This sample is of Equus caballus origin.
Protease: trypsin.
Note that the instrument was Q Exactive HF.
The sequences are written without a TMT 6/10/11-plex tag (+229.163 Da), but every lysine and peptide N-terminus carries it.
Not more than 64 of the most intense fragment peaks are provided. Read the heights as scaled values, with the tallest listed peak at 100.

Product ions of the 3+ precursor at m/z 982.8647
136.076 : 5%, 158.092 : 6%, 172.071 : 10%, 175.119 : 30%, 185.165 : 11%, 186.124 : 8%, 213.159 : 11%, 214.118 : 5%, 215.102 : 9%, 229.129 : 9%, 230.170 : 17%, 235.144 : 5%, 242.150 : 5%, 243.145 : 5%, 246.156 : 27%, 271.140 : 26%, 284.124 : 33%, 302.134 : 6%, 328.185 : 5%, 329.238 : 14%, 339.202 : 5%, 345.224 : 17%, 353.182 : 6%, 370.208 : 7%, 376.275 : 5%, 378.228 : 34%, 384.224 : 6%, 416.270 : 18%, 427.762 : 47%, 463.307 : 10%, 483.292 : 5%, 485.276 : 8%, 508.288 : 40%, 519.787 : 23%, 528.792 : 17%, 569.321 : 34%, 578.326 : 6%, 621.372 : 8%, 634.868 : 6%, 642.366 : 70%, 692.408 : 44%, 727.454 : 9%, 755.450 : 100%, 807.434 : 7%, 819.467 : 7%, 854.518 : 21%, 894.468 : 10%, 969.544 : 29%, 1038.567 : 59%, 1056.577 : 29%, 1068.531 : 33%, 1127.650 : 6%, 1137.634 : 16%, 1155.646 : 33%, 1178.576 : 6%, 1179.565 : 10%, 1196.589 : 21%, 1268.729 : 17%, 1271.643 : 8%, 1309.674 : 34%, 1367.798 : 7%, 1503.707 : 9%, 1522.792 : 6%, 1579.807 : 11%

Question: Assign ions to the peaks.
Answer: y1 = 175.119 | y2 = 246.156 | y3 = 345.224 | y4 = 508.288 | y5 = 621.372 | y6 = 692.408 | y7 = 807.434 | y8 = 894.468 | y10 = 1068.531 | y11 = 1196.589 | y12 = 1309.674 | y14 = 1522.792 | y15 = 1579.807 | b1 = 329.238 | b2 = 416.270 | b4 = 642.366 | b5 = 755.450 | b6 = 854.518 | b7 = 969.544 | b8 = 1056.577 | b9 = 1155.646 | b10 = 1268.729 | b11 = 1367.798 | y1-17 = 158.092 | y2-17 = 229.129 | y11-18 = 1178.576 | y11-17 = 1179.565 | b8-18 = 1038.567 | b9-18 = 1137.634 | a5 = 727.454 | a9 = 1127.650 | internal-GN = 172.071 | internal-IV-28 = 185.165 | internal-NV-28 = 186.124 | internal-IV = 213.159 | internal-NV = 214.118 | internal-VD = 215.102 | internal-LQ = 242.150 | internal-VGN = 271.140 | internal-VDS-18 = 284.124 | internal-VDS = 302.134 | internal-IVD = 328.185 | internal-VGNV = 370.208 | internal-IVGN = 384.224 | immonium Y = 136.076 | whole tag = 230.170

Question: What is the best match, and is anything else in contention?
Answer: VSPEIVDSVIVGNVLQSSSDAIYVAR
Certainty: confident